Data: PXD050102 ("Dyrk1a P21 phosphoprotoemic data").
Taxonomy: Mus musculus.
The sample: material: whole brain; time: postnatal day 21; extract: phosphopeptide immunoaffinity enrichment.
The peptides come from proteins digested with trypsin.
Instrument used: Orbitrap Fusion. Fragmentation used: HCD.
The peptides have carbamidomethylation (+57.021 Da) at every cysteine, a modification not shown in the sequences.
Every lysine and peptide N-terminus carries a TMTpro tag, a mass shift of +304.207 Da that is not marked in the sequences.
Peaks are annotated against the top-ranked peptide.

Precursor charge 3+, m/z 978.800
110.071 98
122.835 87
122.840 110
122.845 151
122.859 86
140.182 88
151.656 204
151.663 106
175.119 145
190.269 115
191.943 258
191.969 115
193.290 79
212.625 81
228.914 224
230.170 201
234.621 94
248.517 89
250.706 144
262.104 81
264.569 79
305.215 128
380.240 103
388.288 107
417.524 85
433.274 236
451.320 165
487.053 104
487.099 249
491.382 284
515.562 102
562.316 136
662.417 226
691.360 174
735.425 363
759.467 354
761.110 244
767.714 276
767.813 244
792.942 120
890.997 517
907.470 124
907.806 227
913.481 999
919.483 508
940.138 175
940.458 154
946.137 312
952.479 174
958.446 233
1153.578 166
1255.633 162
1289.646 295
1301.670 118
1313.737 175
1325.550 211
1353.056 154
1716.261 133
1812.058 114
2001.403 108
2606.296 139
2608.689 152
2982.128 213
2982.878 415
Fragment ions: 305.215 intact tag, 380.240 y4(2+), 433.274 b1, 451.320 y1, 562.316 b2, 662.417 y3, 691.360 b3, 735.425 y10(2+), 759.467 y4, 792.942 y11(2+), 890.997 y13(2+), 946.137 precursor-H3PO4(3+), 1313.737 y9
Peptide: QEES[+79.9663]ES[+79.9663]PVDRPLTENPPNK
Estimated probability: 0.99
Other possibilities: none in contention
Chemical formula: C106[13C]14H196N28[15N]4O48P2
Calculated monoisotopic mass: 2933.3706 Da
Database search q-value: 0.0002
Protein: SRSF protein kinase 1 (Srpk1, O70551)
Location: 306-324
Organism: Mus musculus
Order not shown by the fragments: S4-S6, P7-V8, P11-N15, P17-N18